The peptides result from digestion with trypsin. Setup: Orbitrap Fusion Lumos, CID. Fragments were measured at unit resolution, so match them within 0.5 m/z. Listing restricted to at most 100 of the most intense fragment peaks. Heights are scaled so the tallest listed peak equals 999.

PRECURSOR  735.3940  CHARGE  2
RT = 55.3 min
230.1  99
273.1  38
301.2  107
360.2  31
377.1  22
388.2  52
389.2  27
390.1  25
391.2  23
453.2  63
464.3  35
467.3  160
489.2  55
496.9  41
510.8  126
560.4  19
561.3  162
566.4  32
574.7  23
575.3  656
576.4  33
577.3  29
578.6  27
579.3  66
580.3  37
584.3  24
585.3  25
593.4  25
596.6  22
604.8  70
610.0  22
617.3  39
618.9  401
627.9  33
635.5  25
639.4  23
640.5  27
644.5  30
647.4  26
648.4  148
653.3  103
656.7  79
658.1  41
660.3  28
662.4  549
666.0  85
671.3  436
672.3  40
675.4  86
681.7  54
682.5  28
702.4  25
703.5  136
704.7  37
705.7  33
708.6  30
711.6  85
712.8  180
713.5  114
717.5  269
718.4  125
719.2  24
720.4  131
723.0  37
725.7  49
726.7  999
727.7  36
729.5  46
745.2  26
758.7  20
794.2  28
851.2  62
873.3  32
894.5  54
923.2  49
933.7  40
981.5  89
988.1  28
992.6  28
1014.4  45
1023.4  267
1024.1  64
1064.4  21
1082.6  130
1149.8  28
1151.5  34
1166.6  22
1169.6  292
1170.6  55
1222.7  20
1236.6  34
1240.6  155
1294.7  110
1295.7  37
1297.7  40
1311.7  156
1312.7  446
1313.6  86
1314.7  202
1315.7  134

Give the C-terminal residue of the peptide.
Residue: glutamine (Q).

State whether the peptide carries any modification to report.
Yes, this peptide carries a TMT 6/10/11-plex tag on the N-terminus and a TMT 6/10/11-plex tag on K5.

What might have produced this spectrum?
(+229.16)-ASTSK(+229.16)SESSQ
How sure: 0.99

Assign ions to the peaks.
894.5: y6 | 981.5: y7 | 1082.6: y8 | 1169.6: y9 | 301.2: b1 | 388.2: b2 | 489.2: b3 | 933.7: b5 | 467.3: b5^2 | 510.8: b6^2 | 1149.8: b7 | 575.3: b7^2 | 1236.6: b8 | 618.9: b8^2 | 662.4: b9^2 | 1151.5: y9-18 | 273.1: a1 | 360.2: a2 | 726.7: parent-18^2 | 1170.6: y9 13C